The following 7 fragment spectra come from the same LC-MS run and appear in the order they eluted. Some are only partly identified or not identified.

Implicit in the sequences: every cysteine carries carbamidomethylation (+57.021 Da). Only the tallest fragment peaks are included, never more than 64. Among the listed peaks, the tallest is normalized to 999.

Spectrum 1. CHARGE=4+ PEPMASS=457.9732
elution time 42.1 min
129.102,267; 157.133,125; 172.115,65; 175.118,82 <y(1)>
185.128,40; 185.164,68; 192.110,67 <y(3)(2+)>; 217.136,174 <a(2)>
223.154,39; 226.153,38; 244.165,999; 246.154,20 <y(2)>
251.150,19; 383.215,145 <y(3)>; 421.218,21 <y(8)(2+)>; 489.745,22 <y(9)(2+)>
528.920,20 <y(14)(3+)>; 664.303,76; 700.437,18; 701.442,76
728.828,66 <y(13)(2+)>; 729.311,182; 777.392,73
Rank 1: MLKDSFEHAGSDKHAR
Confidence: 0.90
Other possibilities: -
Elemental formula: C77H121N25O25S | Mass error: -2.7 ppm | Explained intensity: 23%

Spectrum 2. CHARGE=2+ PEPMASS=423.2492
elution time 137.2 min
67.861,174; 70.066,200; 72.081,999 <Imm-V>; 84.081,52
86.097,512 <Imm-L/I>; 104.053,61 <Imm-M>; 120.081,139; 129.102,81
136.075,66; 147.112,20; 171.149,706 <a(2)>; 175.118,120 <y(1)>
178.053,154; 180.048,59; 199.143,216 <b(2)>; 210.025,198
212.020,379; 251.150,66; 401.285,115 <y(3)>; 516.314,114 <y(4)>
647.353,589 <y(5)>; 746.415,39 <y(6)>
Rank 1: VVMDLLR
Confidence: 0.99
Other possibilities: -
Elemental formula: C37H68N10O10S | Mass error: -0.3 ppm | Explained intensity: 69%

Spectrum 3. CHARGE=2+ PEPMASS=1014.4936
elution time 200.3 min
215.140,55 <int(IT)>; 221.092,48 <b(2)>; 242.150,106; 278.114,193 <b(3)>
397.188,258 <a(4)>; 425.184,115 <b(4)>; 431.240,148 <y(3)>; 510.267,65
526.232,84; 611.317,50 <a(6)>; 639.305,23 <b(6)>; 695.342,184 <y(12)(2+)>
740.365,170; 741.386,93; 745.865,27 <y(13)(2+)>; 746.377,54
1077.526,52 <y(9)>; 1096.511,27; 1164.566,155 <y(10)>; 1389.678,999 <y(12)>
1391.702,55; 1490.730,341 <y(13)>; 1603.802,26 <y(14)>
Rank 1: GYGFITPQSGDDLFVHFK
Confidence: 0.90
Other possibilities: -
Elemental formula: C96H134N22O27 | Mass error: -3.1 ppm | Explained intensity: 80%

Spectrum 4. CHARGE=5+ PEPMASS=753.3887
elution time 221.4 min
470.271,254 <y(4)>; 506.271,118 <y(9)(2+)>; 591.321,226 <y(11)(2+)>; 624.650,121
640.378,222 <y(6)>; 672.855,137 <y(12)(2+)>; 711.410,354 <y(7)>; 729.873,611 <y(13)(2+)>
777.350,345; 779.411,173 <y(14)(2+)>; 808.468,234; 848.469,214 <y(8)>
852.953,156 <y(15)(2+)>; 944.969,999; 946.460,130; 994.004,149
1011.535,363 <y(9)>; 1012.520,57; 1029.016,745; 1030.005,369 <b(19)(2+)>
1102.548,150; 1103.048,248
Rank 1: SGSAYLFLANHRDIVMDPAFVNYAVYHAGLPTPR
Confidence: 0.75
Other possibilities: SGSAYLFIANHRDIVMDPAFVNYAVYHAGLPTPR [0.10]

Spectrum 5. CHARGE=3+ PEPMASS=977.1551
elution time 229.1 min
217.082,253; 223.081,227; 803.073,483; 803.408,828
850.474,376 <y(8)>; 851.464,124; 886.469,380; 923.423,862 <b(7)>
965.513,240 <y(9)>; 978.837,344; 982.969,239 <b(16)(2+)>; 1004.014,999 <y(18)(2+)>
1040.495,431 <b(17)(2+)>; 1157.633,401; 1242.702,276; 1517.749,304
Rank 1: FIFDERDVRGEWVSLDDSYAAVLAR
Confidence: 0.30
Other possibilities: FLFDERDVRGEWVSLDDSYAAVLAR [0.30]

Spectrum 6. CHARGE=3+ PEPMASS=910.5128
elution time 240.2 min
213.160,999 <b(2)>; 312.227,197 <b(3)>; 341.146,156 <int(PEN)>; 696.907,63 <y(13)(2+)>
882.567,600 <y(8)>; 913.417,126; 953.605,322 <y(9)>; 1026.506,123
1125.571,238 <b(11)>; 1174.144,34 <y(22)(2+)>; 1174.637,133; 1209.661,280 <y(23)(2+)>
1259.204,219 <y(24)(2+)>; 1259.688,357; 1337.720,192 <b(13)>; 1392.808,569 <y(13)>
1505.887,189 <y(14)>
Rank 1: VLVADNAAYAHVLPENVAPLIVELAK
Confidence: 0.90
Other possibilities: -
Elemental formula: C126H205N31O36 | Mass error: +0.1 ppm | Explained intensity: 85%

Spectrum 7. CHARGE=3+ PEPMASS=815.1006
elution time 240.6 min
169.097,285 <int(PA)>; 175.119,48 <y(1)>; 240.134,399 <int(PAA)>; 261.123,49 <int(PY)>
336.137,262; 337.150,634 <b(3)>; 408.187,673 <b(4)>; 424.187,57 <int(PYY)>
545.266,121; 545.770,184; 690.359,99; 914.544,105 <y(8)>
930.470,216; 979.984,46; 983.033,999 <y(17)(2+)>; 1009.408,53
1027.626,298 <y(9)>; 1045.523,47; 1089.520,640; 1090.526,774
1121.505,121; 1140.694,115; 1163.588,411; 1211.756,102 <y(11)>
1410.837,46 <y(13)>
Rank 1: (pyro)-QQPAAPYYMAQAILVQEAAIKR
Confidence: 0.45
Other possibilities: (pyro)-QQPAAPYYMAQAILVQEAALKR [0.45]

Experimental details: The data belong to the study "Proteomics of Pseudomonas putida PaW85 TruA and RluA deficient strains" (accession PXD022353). The sample comes from Pseudomonas putida KT2440. Experimental condition: strain: PaW85 (KT2440 isogenic); material: whole cells; genotype: truA deletion; medium: M9 glucose + casamino acids; time: mid-log phase. Protein cleavage by trypsin. Analysis was carried out on LTQ Orbitrap XL.